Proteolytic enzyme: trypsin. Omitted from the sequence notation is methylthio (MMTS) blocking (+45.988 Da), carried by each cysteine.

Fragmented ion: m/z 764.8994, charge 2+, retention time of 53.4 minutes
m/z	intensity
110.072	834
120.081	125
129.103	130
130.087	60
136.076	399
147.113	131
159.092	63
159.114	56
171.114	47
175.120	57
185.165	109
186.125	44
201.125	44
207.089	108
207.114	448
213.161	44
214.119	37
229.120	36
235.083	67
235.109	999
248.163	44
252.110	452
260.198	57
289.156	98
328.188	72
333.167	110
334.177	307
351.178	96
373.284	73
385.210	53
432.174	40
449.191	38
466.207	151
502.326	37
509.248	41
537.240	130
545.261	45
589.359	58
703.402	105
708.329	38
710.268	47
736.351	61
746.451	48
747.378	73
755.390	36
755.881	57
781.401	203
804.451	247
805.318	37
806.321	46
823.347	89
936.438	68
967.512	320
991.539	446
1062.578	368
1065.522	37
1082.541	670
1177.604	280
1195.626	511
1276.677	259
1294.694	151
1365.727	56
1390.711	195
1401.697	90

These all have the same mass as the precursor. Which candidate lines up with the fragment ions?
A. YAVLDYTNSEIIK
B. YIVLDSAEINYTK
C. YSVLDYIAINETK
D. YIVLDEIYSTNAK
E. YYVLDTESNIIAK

A, i.e. YAVLDYTNSEIIK.

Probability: 99%
Annotation:
| m/z | ion |
|---|---|
| 235.109 | b_2 |
| 1082.541 | y_9 |
| 1195.626 | y_10 |
| 207.114 | a_2 |
| 136.076 | imm. Y |
| 967.512 | y_8 |
| 334.177 | b_3 |
| 1276.677 | y_11-H2O |
| 804.451 | y_7 |
| 1294.694 | y_11 |
| 147.113 | y_1 |
| 129.103 | y_1-H2O |
| 185.165 | VL-CO internal |
| 703.402 | y_6 |
| 373.284 | y_3 |
| 328.188 | VLD internal |
| 130.087 | y_1-NH3 |
| 589.359 | y_5 |
| 260.198 | y_2 |
| 1365.727 | y_12 |
| 171.114 | AV internal |
| 201.125 | LD-CO internal |
| 213.161 | VL internal |
| 432.174 | TNSE internal |
| 1065.522 | y_9-NH3 |
| 502.326 | y_4 |
| 229.120 | LD internal |